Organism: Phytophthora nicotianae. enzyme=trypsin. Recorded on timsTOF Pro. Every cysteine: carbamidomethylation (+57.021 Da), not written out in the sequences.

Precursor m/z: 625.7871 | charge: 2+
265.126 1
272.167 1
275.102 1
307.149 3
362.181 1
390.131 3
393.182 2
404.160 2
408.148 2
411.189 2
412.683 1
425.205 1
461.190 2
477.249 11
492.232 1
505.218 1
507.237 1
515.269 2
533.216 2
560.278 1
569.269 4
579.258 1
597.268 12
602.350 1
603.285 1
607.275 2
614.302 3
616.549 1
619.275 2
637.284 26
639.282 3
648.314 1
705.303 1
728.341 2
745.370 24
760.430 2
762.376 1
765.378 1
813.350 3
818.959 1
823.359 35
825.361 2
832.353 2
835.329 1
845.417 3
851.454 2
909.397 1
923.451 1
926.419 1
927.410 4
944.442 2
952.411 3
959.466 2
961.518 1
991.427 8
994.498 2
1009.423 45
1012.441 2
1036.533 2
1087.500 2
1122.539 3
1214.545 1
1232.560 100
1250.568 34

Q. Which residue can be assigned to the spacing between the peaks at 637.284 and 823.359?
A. Subtraction gives 186.075, which matches the residue mass of tryptophan (W) (186.079).

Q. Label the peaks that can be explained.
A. y2 307.149 | y4 477.249 | y5 637.284 | y6 823.359 | y7 952.411 | y8 1009.423 | y8^2 505.218 | b5 614.302 | b8 944.442 | y8-H2O 991.427 | b4-NH3 411.189 | b5-NH3 597.268 | b7-H2O 813.350 | b8-H2O 926.419 | b8-NH3 927.410 | precursor 1250.568

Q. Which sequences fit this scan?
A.
  QLGEWCGLCK (prob. 0.99)

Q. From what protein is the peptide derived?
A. 40S ribosomal protein S12 (AM587_10014103, W2GCA4), residues 125 to 134.

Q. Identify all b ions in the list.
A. b5 and b8.